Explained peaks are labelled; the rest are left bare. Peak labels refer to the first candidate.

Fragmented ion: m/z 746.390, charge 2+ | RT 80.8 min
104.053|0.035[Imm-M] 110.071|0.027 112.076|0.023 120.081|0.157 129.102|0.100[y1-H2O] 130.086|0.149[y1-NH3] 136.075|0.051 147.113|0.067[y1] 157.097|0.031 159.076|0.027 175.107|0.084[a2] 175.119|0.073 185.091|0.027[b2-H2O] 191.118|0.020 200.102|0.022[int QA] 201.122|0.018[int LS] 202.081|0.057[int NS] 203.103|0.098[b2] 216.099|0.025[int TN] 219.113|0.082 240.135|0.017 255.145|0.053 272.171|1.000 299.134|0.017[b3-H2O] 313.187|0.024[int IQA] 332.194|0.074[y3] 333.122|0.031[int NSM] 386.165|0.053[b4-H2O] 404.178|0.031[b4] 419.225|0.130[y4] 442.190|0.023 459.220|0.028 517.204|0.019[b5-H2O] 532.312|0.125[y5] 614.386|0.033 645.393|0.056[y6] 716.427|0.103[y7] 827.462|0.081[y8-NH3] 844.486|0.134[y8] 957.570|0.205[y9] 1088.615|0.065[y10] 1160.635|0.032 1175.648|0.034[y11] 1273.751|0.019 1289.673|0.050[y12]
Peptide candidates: {"TTNSMIQAILSGQK": 0.90}
Mods: none
Calculated monoisotopic mass: 1490.7763 Da
Share of listed intensity explained: 53%
Cleavages seen: 11 of 13
Measured neutral mass: 1490.765 Da
Residues whose order the peaks leave open: G12-Q13

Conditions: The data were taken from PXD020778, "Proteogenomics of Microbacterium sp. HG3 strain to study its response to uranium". The sample analysed here came from Microbacterium sp. Experimental condition: strain: HG3. Digestion protease: trypsin. MS instrument: Q Exactive HF.